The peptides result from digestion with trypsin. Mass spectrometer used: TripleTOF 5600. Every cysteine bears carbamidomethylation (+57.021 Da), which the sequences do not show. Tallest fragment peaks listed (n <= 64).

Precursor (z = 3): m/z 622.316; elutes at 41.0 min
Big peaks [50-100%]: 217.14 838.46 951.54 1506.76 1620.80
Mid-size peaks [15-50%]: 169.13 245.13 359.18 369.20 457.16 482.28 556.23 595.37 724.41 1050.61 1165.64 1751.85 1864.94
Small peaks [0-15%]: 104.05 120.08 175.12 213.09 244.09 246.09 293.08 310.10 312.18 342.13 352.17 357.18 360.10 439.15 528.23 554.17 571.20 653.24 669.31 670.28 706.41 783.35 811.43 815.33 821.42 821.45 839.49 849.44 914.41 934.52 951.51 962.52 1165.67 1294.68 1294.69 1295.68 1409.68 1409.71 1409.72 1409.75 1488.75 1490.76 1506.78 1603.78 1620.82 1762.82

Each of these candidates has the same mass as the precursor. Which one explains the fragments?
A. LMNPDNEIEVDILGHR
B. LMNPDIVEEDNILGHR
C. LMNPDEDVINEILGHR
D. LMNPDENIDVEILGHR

Result: C, LMNPDEDVINEILGHR.

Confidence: very strong, 99%
Fragment assignments:
y13: 1506.76
y14: 1620.80
y7: 838.46
y8: 951.54
a2: 217.14
y4: 482.28
internal PDED: 457.16
y3: 369.20
b2: 245.13
y5: 595.37
y6: 724.41
b3: 359.18
parent: 1864.94
y10: 1165.64
internal PDEDV: 556.23
y9: 1050.61
y15: 1751.85
y14-NH3: 1603.78
internal PDE: 342.13
internal PD: 213.09
y1: 175.12
internal PDEDVI: 669.31
y2: 312.18
b7: 815.33
b8: 914.41
internal DED: 360.10
y7-NH3: 821.42
y11 iso1: 1295.68
y3-NH3: 352.17
y11: 1294.68
y13-H2O: 1488.75
y6-H2O: 706.41
y8-NH3: 934.52
y12: 1409.71
immonium M: 104.05